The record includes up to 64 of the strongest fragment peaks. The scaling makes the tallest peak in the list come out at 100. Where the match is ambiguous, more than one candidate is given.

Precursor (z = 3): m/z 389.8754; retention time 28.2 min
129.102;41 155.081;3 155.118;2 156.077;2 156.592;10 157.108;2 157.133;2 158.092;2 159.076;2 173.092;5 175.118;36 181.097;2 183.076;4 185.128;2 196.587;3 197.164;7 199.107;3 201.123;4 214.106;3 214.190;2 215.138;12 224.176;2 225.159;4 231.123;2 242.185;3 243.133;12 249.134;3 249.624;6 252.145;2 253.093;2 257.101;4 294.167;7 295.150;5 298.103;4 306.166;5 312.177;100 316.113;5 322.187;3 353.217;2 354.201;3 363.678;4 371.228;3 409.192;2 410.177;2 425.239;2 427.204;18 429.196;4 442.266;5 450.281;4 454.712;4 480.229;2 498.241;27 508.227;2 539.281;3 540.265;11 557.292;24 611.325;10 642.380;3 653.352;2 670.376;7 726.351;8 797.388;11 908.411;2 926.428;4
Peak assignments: y1 +R = 175.118; y2 +H = 312.177; y2(2+) = 156.592; y3 +D = 427.204; y3(2+) = 214.106; y4 +A = 498.241; y4(2+) = 249.624; y5 +L = 611.325; y5(2+) = 306.166; y6 +D = 726.351; y6(2+) = 363.678; y7 +A = 797.388; y8 +E = 926.428; b2 +KL = 242.185; b3 +E = 371.228; b4 +A = 442.266; b5 +D = 557.292; b6 +L = 670.376; y1-H2O = 157.108; y1-NH3 = 158.092; y2-H2O = 294.167; y2-NH3 = 295.150; y3-H2O = 409.192; y3-NH3 = 410.177; y4-H2O = 480.229; y8-H2O = 908.411; y8-H2O(2+) = 454.712; b2-H2O = 224.176; b2-NH3 = 225.159; b3-H2O = 353.217; b3-NH3 = 354.201; b4-NH3 = 425.239; b5-H2O = 539.281; b5-NH3 = 540.265; b6-NH3 = 653.352; a2 = 214.190; a6 = 642.380; int LA-CO = 157.133; int LA = 185.128; int LE-CO = 215.138; int LE = 243.133; int DH = 253.093; int EAD-H2O = 298.103; int EAD = 316.113; int LEAD = 429.196
Top candidate: KLEADLADHR (confidence 0.99)
Error: -0.0 ppm

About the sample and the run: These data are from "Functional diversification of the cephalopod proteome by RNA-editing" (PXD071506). Species in the dataset: Homo sapiens and Doryteuthis pealeii. Protease used: trypsin. Fragmentation was carried out by HCD, with Orbitrap Exploris 480 as the instrument.